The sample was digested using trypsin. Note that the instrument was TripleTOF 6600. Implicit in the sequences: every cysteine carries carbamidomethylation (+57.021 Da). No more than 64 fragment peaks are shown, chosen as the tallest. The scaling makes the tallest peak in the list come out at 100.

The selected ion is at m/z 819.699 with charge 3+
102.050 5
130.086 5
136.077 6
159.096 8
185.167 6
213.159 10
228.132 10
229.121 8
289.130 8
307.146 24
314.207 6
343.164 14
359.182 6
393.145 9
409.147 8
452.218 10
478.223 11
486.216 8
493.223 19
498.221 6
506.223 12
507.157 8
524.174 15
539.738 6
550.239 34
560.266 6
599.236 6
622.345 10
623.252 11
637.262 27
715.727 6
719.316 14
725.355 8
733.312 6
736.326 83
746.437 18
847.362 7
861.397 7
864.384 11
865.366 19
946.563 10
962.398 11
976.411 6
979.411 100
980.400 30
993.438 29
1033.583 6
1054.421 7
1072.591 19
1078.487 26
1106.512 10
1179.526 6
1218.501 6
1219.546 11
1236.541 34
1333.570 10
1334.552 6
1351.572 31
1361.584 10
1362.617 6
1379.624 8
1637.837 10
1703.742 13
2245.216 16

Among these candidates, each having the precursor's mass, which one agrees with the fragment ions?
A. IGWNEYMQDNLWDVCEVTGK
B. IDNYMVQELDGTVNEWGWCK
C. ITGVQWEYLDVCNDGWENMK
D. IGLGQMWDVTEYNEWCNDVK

Choose B, IDNYMVQELDGTVNEWGWCK.

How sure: very high, 99%
Peak assignments: {"130.086": "y1-NH3", "136.077": "Y immonium", "229.121": "b2", "307.146": "y2", "343.164": "b3", "486.216": "internal-QELD", "493.223": "y3", "506.223": "b4", "539.738": "y8 2+", "550.239": "y4", "637.262": "b5", "719.316": "b6-NH3", "736.326": "b6", "847.362": "b7-NH3", "861.397": "y14 2+", "864.384": "b7", "865.366": "y6", "962.398": "y7-NH3", "976.411": "b8-NH3", "979.411": "y7", "993.438": "b8", "1078.487": "y8", "1106.512": "b9", "1179.526": "y9", "1236.541": "y10", "1333.570": "y11-H2O", "1334.552": "y11-NH3", "1351.572": "y11", "1361.584": "b12-H2O", "1379.624": "b12", "1703.742": "b15-H2O"}